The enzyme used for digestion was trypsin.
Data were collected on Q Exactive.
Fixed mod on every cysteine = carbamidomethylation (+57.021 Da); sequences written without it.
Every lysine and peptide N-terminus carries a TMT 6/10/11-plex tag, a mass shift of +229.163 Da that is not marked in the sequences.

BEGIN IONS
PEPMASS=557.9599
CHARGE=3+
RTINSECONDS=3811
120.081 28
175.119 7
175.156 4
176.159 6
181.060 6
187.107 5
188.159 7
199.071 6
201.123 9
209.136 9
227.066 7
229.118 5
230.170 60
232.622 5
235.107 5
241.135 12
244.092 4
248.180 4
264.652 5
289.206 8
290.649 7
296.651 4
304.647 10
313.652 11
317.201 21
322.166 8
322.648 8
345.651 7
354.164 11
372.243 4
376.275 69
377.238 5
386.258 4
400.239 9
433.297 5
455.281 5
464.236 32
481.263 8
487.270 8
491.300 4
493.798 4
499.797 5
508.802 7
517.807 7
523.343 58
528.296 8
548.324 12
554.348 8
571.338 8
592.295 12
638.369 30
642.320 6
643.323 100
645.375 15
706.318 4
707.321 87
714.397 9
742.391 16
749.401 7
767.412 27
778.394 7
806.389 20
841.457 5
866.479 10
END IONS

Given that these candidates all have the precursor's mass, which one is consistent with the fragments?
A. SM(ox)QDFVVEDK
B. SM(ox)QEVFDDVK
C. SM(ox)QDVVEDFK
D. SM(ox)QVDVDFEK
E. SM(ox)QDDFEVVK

C fits best.

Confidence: 0.99
Annotation: 120.081 (Imm-F), 201.123 (VE-CO internal), 229.118 (VE internal), 230.170 (whole tag), 244.092 (QD internal), 289.206 (a1), 317.201 (b1), 376.275 (y1), 400.239 (b2-CH4SO), 464.236 (b2), 523.343 (y2), 528.296 (b3-CH4SO), 592.295 (b3), 638.369 (y3), 643.323 (b4-CH4SO), 707.321 (b4), 742.391 (b5-CH4SO), 749.401 (y4-H2O), 767.412 (y4), 778.394 (a5), 806.389 (b5), 841.457 (b6-CH4SO), 866.479 (y5)